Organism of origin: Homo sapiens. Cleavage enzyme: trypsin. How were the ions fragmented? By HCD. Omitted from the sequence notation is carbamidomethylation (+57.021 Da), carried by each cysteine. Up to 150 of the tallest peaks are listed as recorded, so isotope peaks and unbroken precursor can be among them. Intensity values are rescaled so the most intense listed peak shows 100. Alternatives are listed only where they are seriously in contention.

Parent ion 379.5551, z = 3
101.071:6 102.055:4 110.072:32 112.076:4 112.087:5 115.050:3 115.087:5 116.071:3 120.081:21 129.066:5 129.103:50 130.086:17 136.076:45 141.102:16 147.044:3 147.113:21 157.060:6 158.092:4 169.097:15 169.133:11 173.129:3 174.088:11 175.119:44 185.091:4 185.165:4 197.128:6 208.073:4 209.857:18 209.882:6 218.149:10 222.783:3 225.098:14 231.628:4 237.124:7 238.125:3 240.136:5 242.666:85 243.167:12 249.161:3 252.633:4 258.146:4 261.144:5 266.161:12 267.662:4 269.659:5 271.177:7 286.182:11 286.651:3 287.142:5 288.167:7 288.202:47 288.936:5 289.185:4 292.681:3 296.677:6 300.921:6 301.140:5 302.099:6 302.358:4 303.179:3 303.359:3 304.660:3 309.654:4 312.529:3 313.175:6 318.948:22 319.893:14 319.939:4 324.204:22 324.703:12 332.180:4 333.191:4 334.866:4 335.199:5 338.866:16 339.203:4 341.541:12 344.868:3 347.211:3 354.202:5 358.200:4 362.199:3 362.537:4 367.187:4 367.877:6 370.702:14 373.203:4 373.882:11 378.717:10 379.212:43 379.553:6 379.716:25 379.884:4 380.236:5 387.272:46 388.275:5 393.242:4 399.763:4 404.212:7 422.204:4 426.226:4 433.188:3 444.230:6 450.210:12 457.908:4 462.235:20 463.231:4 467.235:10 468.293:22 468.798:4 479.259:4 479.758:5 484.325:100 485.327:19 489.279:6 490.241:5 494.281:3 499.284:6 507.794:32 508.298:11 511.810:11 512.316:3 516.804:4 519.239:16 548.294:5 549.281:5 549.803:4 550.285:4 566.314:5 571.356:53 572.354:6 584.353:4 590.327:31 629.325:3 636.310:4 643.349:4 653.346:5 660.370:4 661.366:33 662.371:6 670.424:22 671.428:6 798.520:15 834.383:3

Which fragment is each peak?
y4 (484.33), y4²⁺ (242.67), y5 (571.36), y2 (288.20), y3 (387.27), y1 (175.12), imm(H) (110.07), y8²⁺ (468.29), y6 (670.42), y4 isotope (485.33), y7 (798.52), int. SH (225.10), b4-NH3 (450.21), y9³⁺ (341.54), int. HK (266.16), y4²⁺ isotope (243.17), y9²⁺ (511.81), y5²⁺ (286.18), int. PV-CO (169.13), a2 (174.09), p-NH3³⁺ (373.88), b4 (467.24), y2-NH3 (271.18), y6 isotope (671.43), int. PV (197.13), y5 isotope (572.35), b5-NH3 (549.28), imm(R-NH3) (112.09), y3 isotope (388.28), b5-H2O (548.29), int. SP (185.09), y7²⁺ (399.76), b7-NH3²⁺ (367.19), y1-NH3 (158.09), b6-NH3 (636.31), y8²⁺ isotope (468.80), b5-NH3 isotope (550.29), y9²⁺ isotope (512.32), y8³⁺ (312.53)

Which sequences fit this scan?
NSHKVSPVLR - high